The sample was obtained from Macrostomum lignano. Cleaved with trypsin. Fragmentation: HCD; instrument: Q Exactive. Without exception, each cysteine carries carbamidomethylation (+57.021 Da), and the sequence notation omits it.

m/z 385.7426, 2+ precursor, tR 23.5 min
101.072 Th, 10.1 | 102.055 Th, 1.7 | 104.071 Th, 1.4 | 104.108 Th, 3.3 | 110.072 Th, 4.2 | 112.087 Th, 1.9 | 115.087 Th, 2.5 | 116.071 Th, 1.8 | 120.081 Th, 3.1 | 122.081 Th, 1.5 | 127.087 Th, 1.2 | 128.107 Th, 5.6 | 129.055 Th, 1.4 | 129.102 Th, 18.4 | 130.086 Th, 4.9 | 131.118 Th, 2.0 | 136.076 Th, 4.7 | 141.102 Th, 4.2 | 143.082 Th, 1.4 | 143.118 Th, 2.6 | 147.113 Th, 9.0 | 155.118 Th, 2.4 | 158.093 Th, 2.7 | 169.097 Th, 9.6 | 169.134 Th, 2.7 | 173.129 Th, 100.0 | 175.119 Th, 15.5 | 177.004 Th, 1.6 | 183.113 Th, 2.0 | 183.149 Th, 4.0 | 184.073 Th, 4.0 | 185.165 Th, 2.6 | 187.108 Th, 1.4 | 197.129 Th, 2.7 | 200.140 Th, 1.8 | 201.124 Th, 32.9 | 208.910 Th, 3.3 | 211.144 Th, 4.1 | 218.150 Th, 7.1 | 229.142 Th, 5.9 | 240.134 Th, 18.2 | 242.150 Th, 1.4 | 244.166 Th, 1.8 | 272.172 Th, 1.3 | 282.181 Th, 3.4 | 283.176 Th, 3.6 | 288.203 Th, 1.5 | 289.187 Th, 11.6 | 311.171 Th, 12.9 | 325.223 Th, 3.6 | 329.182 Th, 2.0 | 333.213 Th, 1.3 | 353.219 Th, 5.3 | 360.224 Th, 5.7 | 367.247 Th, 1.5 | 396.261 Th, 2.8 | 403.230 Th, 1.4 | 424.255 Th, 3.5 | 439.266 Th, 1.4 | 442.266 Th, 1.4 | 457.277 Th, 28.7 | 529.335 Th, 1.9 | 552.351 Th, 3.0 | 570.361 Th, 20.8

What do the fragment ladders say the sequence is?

With a charge of 2+, the precursor at m/z 385.7426 amounts to 769.471 Da as a neutral molecule.

In the y series, reading runs from the C-terminus and begins at water plus a proton (19.018):
y1 147.113: +128.095 = K
y2 218.150: +71.037 = A
y3 289.187: +71.037 = A
y4 360.224: +71.037 = A
y5 457.277: +97.053 = P
y6 570.361: +113.084 = L/I
MH+ exceeds the last y ion by 200.12, corresponding to a gap that fits L/I + S, or T + V (order open)

Result: {200.12}LPAAAK, incomplete where a mass is shown. Any L could be I.

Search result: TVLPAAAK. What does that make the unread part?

Gap 200.12 -> TV (200.116)
The peptide's calculated mass is 769.470 Da.

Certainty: high, 99%
Ions assigned: 173.129 a2; 201.124 b2; 457.277 y5; 570.361 y6; 129.102 y1-H2O; 240.134 internal-PAA; 311.171 internal-PAAA; 289.187 y3; 169.097 internal-PA; 147.113 y1; 218.150 y2; 229.142 y5++; 360.224 y4; 353.219 internal-LPAA; 130.086 y1-NH3; 141.102 internal-PA-CO; 211.144 internal-LP; 183.149 internal-LP-CO; 282.181 internal-LPA; 115.087 internal-AA-CO; 183.113 b2-H2O; 200.140 y2-H2O; 143.082 internal-AA